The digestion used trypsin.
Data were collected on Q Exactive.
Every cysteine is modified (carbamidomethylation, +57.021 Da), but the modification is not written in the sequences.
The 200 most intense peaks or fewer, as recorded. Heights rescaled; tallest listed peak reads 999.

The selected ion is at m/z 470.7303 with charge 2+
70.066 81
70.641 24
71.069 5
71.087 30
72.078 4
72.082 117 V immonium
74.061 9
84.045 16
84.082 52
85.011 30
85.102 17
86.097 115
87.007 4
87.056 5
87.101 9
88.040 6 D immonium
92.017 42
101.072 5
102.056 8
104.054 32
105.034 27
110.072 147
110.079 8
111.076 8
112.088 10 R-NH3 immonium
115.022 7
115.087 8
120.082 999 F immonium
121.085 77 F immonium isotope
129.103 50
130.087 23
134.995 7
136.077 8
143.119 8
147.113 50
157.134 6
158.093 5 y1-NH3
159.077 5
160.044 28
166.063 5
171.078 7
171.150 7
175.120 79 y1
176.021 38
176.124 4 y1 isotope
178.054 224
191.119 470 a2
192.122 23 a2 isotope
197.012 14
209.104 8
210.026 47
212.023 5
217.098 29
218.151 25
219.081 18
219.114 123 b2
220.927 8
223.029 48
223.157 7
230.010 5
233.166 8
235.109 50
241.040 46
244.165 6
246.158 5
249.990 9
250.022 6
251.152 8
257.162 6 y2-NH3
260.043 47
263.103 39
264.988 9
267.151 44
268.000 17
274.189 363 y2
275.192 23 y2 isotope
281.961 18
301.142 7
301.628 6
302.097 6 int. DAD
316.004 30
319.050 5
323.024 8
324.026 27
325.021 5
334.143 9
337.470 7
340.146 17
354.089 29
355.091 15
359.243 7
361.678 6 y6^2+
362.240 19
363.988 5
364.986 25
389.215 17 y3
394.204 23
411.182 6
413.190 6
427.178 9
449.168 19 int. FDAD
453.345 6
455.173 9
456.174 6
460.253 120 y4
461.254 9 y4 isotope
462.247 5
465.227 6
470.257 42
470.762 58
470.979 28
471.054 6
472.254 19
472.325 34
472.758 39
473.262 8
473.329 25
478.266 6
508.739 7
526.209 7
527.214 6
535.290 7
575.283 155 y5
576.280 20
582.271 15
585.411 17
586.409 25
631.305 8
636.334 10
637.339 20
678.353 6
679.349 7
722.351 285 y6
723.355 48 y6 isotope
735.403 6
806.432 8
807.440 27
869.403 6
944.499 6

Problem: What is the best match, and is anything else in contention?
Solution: AFFDADVR - 0.99
Likely interfering peptide: FDAMHAVTGPYAK [z=3] - y1 147.113, y2 218.151, b2 263.103, b3 334.143, y4 478.266, y5 535.290, y6 636.334, y7 735.403